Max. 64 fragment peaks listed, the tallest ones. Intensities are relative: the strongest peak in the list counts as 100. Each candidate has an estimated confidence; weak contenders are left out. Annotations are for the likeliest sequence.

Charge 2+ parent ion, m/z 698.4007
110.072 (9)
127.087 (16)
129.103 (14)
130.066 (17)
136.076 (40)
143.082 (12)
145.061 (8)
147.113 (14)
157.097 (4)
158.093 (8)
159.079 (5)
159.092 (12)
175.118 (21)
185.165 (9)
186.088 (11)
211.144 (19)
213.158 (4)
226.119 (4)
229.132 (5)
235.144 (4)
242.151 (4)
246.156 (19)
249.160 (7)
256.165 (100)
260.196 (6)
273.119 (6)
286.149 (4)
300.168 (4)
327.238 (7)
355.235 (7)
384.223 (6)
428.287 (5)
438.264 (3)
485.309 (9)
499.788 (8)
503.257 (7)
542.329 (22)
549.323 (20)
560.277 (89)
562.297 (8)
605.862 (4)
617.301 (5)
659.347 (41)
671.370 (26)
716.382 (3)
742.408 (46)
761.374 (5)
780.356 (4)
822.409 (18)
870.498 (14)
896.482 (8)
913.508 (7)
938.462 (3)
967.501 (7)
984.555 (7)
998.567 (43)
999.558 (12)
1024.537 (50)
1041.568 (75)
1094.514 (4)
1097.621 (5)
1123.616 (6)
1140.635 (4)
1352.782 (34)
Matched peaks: y(1)-H2O at 129.103, b(2) at 143.082, y(1) at 147.113, int. VG at 157.097, int. LV-CO at 185.165, int. LV at 213.158, int. GPA at 226.119, b(3) at 256.165, y(2) at 260.196, int. GAK(carb) at 300.168, a(4) at 327.238, b(4) at 355.235, y(4) at 428.287, y(5) at 485.309, y(6) at 542.329, y(7) at 671.370, y(8) at 742.408, y(9)-NH3 at 896.482, y(9) at 913.508, y(10) at 984.555, y(11)-NH3 at 1024.537, y(11) at 1041.568, y(12)-NH3 at 1123.616, y(12) at 1140.635
First choice: AALVGAK(carb)AEGGPALK
Est. probability: 0.90
Close rivals: none
Cleavages seen: 12 of 14
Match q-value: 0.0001
Protein: DNA-directed RNA polymerase subunit beta (rpoB, Q51561)
Residues: 982-996
Stretches of unproven order: P12-A13

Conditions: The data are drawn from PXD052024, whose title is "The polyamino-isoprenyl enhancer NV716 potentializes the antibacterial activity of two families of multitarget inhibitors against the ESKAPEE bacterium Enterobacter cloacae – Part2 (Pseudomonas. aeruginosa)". In terms of species, the sample is from Pseudomonas aeruginosa BWHPSA046. Conditions of this sample: strain: PAO1; material: total cell lysate; extract: streptavidin enrichment of desthiobiotin-clicked proteins. The protease used was trypsin. The mass spectrometer used for acquisition was Q Exactive Plus. Peaks come from MaxQuant's processed lists, in which most multiply charged fragments are given as 1+.